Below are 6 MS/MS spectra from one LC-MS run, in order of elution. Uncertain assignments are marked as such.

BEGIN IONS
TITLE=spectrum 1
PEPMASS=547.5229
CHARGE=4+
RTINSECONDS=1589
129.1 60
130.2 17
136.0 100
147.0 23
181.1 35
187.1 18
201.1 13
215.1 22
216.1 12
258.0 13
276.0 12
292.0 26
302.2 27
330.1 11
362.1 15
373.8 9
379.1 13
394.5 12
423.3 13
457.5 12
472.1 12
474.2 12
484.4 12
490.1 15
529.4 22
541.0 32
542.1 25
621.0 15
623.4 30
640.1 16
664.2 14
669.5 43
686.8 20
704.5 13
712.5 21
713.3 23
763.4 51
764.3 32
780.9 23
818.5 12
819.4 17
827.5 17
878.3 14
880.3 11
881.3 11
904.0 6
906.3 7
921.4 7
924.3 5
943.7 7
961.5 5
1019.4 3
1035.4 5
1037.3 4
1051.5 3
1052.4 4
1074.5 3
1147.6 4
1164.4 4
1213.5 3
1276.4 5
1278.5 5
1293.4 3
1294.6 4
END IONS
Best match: YQELQTSAGRYGDDLKNTK
Probability correct: 0.95
Close rivals: none close
Mods: none; Formula: C93H147N27O34; Cleavages seen: 8 of 18; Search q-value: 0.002; Measured neutral mass: 2186.062 Da
Assigned peaks:
mz,ion
147.0,y1
362.1,y3
302.2,y5++
669.5,y12++
713.3,y13++
827.5,y15++
292.0,b2
921.4,b8
129.1,y1-H2O
1035.4,y9-H2O
818.5,y15-H2O++
490.1,y4 or b9++
763.4,y14++ or b6
136.0,immonium Y

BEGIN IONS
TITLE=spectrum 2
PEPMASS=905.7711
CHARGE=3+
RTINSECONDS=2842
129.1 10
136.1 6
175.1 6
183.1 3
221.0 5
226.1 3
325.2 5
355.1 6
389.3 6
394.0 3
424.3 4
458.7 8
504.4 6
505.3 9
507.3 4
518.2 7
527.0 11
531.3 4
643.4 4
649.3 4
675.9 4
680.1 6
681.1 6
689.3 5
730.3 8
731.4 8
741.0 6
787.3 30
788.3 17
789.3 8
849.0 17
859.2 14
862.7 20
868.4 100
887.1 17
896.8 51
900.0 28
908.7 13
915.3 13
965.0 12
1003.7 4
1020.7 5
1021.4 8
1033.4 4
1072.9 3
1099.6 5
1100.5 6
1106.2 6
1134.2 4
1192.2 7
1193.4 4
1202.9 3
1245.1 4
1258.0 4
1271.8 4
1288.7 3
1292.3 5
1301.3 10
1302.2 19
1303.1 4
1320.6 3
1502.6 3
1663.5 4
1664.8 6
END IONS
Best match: no reliable match
Measured neutral mass: 2714.291 Da

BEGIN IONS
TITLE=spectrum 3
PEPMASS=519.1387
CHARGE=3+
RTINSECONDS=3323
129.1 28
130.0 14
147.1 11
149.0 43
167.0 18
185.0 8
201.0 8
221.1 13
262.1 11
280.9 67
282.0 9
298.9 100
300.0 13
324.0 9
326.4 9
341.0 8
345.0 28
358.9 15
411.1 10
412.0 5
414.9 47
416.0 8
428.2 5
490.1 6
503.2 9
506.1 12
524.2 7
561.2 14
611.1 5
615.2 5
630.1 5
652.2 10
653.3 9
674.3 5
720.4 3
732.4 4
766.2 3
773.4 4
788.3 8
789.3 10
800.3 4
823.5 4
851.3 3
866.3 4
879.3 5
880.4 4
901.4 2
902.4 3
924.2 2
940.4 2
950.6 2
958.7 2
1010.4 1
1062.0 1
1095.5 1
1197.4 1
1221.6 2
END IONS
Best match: unidentified
Measured neutral mass: 1554.394 Da

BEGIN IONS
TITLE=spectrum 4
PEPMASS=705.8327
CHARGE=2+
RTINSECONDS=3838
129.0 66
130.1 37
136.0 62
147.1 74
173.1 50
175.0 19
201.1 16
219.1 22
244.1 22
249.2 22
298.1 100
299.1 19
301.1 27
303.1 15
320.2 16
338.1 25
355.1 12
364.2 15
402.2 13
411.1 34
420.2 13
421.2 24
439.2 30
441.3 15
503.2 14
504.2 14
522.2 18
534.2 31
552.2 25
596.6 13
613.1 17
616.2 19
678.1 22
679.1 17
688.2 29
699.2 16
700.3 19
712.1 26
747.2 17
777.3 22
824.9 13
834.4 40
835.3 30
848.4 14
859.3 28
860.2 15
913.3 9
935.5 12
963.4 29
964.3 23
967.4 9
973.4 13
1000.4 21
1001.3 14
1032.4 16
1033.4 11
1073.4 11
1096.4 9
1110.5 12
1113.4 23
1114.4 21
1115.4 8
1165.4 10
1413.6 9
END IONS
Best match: no reliable match
Measured neutral mass: 1409.651 Da

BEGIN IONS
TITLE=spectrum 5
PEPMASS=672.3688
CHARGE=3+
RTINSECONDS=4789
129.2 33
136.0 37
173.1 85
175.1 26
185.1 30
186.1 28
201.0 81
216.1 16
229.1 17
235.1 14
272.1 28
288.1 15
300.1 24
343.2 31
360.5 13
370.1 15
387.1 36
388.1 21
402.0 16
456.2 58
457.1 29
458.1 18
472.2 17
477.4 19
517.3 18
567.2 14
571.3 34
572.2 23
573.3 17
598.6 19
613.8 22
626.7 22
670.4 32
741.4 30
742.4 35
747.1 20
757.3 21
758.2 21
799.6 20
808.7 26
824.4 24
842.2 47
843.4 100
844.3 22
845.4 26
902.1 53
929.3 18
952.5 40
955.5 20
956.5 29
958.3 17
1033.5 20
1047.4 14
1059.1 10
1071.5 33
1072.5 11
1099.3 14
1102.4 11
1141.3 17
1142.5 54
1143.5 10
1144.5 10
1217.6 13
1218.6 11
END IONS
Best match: unidentified
Measured neutral mass: 2014.085 Da

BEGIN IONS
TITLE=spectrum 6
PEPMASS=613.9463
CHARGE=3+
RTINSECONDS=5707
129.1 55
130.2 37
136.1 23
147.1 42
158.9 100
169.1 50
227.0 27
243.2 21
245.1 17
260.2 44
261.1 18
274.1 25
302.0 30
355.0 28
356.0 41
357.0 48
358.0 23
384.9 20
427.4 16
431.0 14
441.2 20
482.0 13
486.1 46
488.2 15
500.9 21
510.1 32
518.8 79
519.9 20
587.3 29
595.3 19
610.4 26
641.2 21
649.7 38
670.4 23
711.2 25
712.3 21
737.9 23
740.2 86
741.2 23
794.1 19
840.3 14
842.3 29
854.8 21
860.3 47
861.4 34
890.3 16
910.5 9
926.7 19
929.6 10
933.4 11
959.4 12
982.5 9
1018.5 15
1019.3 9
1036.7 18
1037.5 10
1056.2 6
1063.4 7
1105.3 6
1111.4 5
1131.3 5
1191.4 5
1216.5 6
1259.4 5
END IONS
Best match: unknown
Measured neutral mass: 1838.817 Da

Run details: The origin of the sample is Xenopus laevis. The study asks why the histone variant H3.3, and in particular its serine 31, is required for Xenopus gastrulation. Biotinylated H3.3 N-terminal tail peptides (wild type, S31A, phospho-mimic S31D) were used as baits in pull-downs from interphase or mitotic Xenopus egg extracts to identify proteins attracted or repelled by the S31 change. Streptavidin beads carrying biotinylated H3.3 tail peptides incubated with interphase or mitotic egg extracts, washed, on-bead trypsin/LysC digestion, C18 StageTip desalting; RSLCnano nanoLC coupled to an Orbitrap Fusion Tribrid; Sequest HF search (Proteome Discoverer). Experimental condition: material: egg extract; extract: biotinylated H3.3 N-terminal tail peptide pull-down, streptavidin beads. The proteins underwent trypsin digestion. Fragmentation | HCD. Fragment m/z values are accurate only to about 0.5.